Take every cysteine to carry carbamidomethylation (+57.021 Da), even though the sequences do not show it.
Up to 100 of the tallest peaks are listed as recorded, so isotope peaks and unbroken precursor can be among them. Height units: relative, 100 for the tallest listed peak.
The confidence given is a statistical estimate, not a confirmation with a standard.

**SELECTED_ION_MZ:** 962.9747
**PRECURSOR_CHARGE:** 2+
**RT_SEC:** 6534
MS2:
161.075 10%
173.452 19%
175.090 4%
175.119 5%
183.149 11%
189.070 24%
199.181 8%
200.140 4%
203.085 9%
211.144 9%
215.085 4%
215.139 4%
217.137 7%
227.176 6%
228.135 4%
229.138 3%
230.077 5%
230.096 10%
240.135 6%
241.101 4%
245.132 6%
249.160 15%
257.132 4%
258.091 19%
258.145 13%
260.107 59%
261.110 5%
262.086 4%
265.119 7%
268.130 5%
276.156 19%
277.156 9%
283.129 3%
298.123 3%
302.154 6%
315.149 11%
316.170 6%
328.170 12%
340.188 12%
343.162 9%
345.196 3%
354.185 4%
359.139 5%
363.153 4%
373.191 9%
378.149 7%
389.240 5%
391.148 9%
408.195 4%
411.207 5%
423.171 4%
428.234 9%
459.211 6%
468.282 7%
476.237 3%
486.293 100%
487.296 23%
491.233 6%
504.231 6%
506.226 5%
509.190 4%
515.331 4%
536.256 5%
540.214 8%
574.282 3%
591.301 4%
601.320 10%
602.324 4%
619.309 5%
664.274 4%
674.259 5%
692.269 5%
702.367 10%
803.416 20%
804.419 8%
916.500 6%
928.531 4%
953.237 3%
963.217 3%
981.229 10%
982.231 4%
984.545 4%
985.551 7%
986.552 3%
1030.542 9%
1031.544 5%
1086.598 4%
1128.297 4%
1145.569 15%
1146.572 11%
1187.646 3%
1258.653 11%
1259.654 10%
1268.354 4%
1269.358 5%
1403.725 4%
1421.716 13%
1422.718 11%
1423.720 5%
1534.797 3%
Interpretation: GMAMLYIDNLTTDPIEK [0.99]
Molecular formula: C84H137N19O28S2; Calculated monoisotopic mass: 1923.9322 Da; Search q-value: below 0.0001; Protein: Alpha-2-macroglobulin family protein (HMPREF0397_0223, D5RAI8); Location: 1173-1189; Taxon: Fusobacterium nucleatum; Precursor neutral mass: 1923.935 Da
What each peak is:
- 276.16: y2
- 389.24: y3
- 486.29: y4
- 601.32: y5
- 702.37: y6
- 803.42: y7
- 916.50: y8
- 1030.54: y9
- 1145.57: y10
- 1258.65: y11
- 1421.72: y12
- 1534.80: y13
- 189.07: b2
- 260.11: b3
- 391.15: b4
- 504.23: b5
- 258.15: y2-H2O
- 468.28: y4-H2O
- 161.08: a2
- 363.15: a4
- 476.24: a5
- 175.09: MA-CO internal
- 183.15: PI-CO internal
- 200.14: NL-CO internal
- 203.09: MA internal
- 211.14: PI internal
- 215.14: LT internal
- 217.14: ML-CO internal
- 228.14: NL internal
- 230.08: DN internal
- 245.13: ML internal
- 249.16: LY-CO internal
- 277.16: LY internal
- 316.17: AML internal
- 340.19: PIE internal
- 343.16: IDN internal
- 408.20: MLY internal
- 506.23: YIDN internal
- 261.11: b3 13C
- 487.30: y4 13C
- 602.32: y5 13C
- 804.42: y7 13C
- 1031.54: y9 13C
- 1146.57: y10 13C
- 1259.65: y11 13C
- 1422.72: y12 13C
- 1423.72: y12 13C2

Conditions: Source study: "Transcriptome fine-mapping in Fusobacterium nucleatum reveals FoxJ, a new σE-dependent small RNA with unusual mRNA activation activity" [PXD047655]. The sample is from Fusobacterium nucleatum subsp. nucleatum ATCC 23726. Experimental condition: strain: ATCC 23726; material: cells; genome: NZ_CP028109.1. The digest was prepared with trypsin. Which instrument and fragmentation? Orbitrap Fusion and HCD.